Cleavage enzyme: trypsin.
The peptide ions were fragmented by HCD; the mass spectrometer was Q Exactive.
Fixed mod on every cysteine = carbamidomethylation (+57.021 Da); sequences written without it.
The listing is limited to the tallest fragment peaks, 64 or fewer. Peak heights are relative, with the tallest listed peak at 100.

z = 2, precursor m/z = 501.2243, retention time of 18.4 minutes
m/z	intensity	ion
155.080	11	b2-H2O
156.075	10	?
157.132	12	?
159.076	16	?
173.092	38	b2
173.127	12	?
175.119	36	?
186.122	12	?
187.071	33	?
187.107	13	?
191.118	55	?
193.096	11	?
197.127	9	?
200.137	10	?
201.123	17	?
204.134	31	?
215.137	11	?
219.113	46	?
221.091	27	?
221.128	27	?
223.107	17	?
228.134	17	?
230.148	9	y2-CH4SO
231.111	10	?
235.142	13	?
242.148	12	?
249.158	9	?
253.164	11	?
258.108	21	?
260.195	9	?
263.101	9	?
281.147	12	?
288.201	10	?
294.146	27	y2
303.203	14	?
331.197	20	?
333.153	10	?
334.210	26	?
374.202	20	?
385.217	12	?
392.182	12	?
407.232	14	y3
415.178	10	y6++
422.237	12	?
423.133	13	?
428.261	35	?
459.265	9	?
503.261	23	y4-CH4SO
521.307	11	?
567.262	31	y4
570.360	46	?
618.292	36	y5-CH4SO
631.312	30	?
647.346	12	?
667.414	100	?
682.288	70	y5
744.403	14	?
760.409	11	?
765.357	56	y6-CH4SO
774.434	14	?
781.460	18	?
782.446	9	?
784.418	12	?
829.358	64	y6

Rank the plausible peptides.
ATFDCLM[Oxidation]K
Certainty: 0.99